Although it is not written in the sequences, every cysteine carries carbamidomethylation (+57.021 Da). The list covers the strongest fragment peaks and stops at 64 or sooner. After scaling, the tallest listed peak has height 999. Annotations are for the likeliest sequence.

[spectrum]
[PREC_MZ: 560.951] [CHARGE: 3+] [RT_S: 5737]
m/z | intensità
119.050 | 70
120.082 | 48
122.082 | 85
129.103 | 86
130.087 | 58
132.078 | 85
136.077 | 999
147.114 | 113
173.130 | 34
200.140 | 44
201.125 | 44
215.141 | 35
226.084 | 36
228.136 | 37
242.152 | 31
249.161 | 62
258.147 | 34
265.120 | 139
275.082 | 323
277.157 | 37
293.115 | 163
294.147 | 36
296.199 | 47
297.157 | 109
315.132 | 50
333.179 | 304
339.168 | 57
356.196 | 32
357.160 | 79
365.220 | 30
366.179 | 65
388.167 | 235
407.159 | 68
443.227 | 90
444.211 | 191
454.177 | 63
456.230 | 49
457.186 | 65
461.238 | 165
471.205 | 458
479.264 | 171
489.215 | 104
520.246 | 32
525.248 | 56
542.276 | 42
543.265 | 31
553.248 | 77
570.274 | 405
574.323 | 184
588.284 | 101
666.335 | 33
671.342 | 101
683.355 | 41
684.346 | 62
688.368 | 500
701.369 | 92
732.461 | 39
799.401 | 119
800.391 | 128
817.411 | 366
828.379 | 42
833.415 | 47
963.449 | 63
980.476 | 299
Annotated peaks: y1 +K = 147.114 | y3 +GE = 333.179 | y4 +Q = 461.238 | y5 +L = 574.323 | y6 +N = 688.368 | y7 +E = 817.411 | y8 +Y = 980.476 | b2 +NC = 275.082 | b3 +I = 388.167 | b4 +T = 489.215 | b5 +V = 588.284 | b6 +I = 701.369 | y1-H2O = 129.103 | y1-NH3 = 130.087 | y2-H2O = 258.147 | y4-H2O = 443.227 | y4-NH3 = 444.211 | y6-NH3 = 671.342 | y7-H2O = 799.401 | y7-NH3 = 800.391 | y8-NH3 = 963.449 | b4-H2O = 471.205 | b5-H2O = 570.274 | b6-H2O = 683.355 | b6-NH3 = 684.346 | internal-TV-CO = 173.130 | internal-NL-CO = 200.140 | internal-TV = 201.125 | internal-IT = 215.141 | internal-NL = 228.136 | internal-LQ = 242.152 | internal-IY-CO = 249.161 | internal-YE-CO = 265.120 | internal-IY = 277.157 | internal-YE = 293.115 | internal-QGE = 315.132 | internal-NLQ = 356.196 | internal-YEN = 407.159 | internal-IYEN = 520.246 | imm. Y = 136.077
Proposed peptides:
* NCITVIYENLQGEK - 0.99
Chemical formula: C72H117N19O25S; Calculated monoisotopic mass: 1679.8189 Da; Share of listed intensity explained: 82%; Backbone bonds with an ion: 11 of 13; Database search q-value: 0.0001; From protein: Secreted cystatin, putative (8053082, B7PKZ0); Location: 110-123; Organism: Ixodes scapularis; Observed mass: 1679.831 Da

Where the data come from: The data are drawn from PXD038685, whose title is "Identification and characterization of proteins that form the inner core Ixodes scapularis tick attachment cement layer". Species in the dataset: Ixodes scapularis and Oryctolagus cuniculus. Sample conditions: extract: urea protein extract, trypsin digest. Protease for the digest: trypsin. Measurements were performed with Q Exactive HF as the instrument.